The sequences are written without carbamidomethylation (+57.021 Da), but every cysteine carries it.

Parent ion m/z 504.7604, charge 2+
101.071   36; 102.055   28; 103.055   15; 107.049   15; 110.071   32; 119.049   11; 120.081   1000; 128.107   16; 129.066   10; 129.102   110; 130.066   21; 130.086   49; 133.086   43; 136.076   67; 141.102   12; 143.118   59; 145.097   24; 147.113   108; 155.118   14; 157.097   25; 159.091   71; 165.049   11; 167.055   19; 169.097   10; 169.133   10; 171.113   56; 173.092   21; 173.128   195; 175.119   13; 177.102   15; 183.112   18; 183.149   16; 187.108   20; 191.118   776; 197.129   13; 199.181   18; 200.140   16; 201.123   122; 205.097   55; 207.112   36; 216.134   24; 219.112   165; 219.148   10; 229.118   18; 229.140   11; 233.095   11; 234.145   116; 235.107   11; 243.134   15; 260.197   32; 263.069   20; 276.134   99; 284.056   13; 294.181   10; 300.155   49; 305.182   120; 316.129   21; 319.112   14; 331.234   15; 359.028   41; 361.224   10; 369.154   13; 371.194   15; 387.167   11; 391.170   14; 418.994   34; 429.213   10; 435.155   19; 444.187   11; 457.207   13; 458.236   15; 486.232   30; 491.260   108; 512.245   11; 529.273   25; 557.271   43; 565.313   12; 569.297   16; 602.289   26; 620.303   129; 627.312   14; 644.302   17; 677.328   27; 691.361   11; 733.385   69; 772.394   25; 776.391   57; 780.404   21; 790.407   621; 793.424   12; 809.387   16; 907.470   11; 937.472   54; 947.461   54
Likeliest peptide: AFGLEWASK, confident
Modified residues: none
Molecular formula: C48H69N11O13
Mass error: -1.4 ppm
Matched intensity: 72%
Bond coverage: 8 of 8
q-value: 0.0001
Source protein: aldose reductase (akr1b1.1, Q6IQU1)
Position in protein: 297-305
Organism: Danio rerio
Measured neutral mass: 1007.506 Da
Residues the ladder does not order: none
Peak labels: {"120.081": "immonium F", "191.118": "a2", "790.407": "y7", "219.112": "b2", "620.303": "y5", "305.182": "y3", "234.145": "y2", "129.102": "y1-H2O", "147.113": "y1", "491.260": "y4", "276.134": "b3", "159.091": "immonium W", "733.385": "y6", "143.118": "GL-CO internal", "171.113": "GL internal", "205.097": "FG internal", "937.472": "y8", "300.155": "GLE internal", "130.086": "y1-NH3", "486.232": "GLEW internal", "102.055": "immonium E", "602.289": "y5-H2O", "772.394": "y7-H2O", "216.134": "y2-H2O", "316.129": "EW internal", "243.134": "LE internal", "177.102": "FG-CO internal", "369.154": "EWA-H2O internal", "387.167": "EWA internal", "429.213": "LEW internal"}

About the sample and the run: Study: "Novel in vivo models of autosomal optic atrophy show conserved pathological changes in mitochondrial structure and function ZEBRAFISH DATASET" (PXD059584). Source organism: Danio rerio. Sample details: material: larval heads. The peptides result from digestion with trypsin. What were the spectra measured on? Q Exactive. Note that fragments of known charge are reported as if singly charged.